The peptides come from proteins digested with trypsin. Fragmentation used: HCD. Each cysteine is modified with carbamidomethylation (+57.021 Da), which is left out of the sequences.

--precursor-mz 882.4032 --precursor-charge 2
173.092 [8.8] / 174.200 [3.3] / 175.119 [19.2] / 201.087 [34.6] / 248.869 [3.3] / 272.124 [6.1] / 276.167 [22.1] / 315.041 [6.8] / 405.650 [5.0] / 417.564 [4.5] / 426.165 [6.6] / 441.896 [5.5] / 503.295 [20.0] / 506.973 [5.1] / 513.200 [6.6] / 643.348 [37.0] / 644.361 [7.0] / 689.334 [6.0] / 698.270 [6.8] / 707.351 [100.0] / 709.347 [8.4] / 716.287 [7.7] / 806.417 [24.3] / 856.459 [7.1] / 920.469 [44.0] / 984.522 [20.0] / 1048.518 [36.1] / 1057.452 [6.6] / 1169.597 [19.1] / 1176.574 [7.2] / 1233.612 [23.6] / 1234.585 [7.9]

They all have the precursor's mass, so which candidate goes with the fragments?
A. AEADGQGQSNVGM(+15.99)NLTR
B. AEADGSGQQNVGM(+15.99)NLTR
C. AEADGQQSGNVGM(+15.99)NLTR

The answer is B. Match counts for b and y ions: 10 for A, 14 for B and 10 for C.

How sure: 99%
Peak identities: 175.119 -> y(1), 276.167 -> y(2), 503.295 -> y(4), 707.351 -> y(6), 806.417 -> y(7), 920.469 -> y(8), 1048.518 -> y(9), 1176.574 -> y(10), 1233.612 -> y(11), 689.334 -> y(13)²⁺, 201.087 -> b(2), 272.124 -> b(3), 716.287 -> b(8), 1057.452 -> b(11), 984.522 -> y(9)-CH4SO, 1169.597 -> y(11)-CH4SO, 426.165 -> b(5)-H2O, 513.200 -> b(6)-H2O, 698.270 -> b(8)-H2O, 173.092 -> a(2)